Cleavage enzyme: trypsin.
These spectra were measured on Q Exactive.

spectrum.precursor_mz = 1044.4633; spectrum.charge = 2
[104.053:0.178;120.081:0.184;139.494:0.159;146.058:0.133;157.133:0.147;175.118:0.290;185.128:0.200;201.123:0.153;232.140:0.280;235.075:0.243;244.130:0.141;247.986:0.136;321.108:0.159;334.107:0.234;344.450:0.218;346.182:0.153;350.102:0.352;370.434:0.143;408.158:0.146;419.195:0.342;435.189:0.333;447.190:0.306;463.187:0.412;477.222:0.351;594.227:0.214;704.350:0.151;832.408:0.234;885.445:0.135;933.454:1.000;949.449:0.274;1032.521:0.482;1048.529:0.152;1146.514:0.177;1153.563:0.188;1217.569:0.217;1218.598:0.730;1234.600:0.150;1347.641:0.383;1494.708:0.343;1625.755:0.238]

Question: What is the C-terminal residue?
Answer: Arginine (R).

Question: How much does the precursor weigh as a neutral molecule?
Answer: Result 2086.912 Da; calc: (m/z − 1.00728) × 2.

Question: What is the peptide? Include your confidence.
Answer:
#1 M[+15.9949]SDIMFEWVTQNIMNGR 0.90

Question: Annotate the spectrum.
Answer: y8 = 933.454, y10 = 1218.598, y9 = 1032.521, b4 = 463.187, y11 = 1347.641, b3 = 350.102, y4 = 477.222, y12 = 1494.708, a4 = 435.189, internal SDIM = 447.190, y1 = 175.118, y2 = 232.140, b2 = 235.075, y13 = 1625.755, y7 = 832.408, b5 = 594.227, imm(F) = 120.081, imm(M) = 104.053, internal VT = 201.123, y3 = 346.182, y6 = 704.350, internal MFE = 408.158

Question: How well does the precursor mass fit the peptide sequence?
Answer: Calc. m/z 1044.4710, error -7.4 ppm.

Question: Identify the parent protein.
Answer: CDP-diacylglycerol--serine O-phosphatidyltransferase PssA (pssA, P23830, Escherichia coli), residues 179 to 195.